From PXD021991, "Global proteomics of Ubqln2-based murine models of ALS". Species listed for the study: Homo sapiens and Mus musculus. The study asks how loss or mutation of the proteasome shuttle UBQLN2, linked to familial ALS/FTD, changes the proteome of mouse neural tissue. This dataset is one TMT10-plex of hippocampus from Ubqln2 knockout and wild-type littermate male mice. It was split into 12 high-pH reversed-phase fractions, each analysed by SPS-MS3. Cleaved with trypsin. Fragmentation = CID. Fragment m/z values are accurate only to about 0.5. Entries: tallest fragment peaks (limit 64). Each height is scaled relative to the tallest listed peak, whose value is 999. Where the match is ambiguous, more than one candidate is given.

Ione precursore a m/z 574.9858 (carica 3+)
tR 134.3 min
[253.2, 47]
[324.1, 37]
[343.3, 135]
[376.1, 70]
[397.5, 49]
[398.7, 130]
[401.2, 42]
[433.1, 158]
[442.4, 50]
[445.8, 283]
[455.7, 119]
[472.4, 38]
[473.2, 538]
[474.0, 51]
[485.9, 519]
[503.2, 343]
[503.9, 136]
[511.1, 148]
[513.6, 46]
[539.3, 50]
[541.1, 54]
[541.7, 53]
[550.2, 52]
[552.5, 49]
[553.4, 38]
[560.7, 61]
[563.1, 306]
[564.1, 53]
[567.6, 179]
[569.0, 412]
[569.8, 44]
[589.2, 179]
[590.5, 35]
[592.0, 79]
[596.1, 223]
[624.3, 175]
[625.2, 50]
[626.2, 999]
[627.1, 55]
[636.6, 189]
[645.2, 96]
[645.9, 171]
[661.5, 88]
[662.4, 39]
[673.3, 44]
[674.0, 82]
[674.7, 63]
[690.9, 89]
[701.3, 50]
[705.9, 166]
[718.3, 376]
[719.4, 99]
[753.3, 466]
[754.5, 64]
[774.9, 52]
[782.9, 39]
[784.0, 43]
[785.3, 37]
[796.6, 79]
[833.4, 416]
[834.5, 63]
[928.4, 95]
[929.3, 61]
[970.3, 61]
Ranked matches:
1. (tmt)-LPALEHDEGMLLR [99%]
Mods: a TMT 6/10/11-plex tag on the N-terminus | Chemical formula: C73[13C]4H128N19[15N]O22S | Monoisotopic mass: 1721.9337 Da | Error: +1.1 ppm | Backbone bonds with an ion: 10 of 12 | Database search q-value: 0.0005 | Protein: Dedicator of cytokinesis protein 3 (Dock3, Q8CIQ7) | Residues: 1979-1991 | Measured neutral mass: 1721.936 Da
Peak assignments: b1 343.3, y3 401.2, b6++ 445.8, y8++ 485.9, b7++ 503.2, b3 511.1, y9++ 550.2, b8++ 567.6, parent-H2O+++ 569.0, y5 589.2, b9++ 596.1, b4 624.3, b4 13C 625.2, b10++ 661.5, y12++ 690.9, y6 or b11++ 718.3, b5 753.3, b12++ 774.9, y7 833.4, y7 13C 834.5, y8 970.3